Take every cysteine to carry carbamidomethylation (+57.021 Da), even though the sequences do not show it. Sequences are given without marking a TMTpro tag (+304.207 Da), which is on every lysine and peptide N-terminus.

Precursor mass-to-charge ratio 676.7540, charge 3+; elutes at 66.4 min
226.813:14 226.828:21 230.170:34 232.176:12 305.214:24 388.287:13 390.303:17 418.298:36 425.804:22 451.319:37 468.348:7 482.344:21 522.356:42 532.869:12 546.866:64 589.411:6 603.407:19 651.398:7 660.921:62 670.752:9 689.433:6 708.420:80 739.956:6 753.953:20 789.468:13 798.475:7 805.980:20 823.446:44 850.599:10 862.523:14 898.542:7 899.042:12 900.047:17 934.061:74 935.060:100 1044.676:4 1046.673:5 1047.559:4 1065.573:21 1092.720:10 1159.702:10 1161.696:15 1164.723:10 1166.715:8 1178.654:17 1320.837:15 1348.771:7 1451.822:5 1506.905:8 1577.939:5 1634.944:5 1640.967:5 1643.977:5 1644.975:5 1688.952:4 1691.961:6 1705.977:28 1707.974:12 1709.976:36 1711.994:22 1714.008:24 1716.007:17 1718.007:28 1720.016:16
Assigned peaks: 451.319: y1 | 522.356: y2 | 651.398: y3 | 708.420: y4 | 823.446: y5 | 1065.573: y7 | 1178.654: y8 | 805.980: y9²⁺ | 418.298: b1 | 850.599: b2 | 425.804: b2²⁺ | 482.344: b3²⁺ | 1092.720: b4 | 546.866: b4²⁺ | 603.407: b5²⁺ | 1320.837: b6 | 660.921: b6²⁺ | 689.433: b7²⁺ | 1506.905: b8 | 753.953: b8²⁺ | 1577.939: b9 | 789.468: b9²⁺ | 1047.559: y7-H2O | 390.303: a1 | 670.752: precursor-H2O³⁺ | 305.214: cleaved tag
Peptide matches:
#1 IKIEIDGEAK (near certain)
Error: -2.3 ppm
Explained intensity: 50%
Backbone bonds with an ion: 9 of 9
Measured neutral mass: 2027.240 Da
Order not fixed by the main ion series: none

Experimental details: The sample analysed here came from Bdellovibrio bacteriovorus HD100. Conditions of this sample: strain: HD100 and K-12 MG1655; material: cell pellet; genotype: wild type; medium: Ca/HEPES buffer. Cleavage enzyme: trypsin. Instrument of acquisition: Orbitrap Fusion Lumos.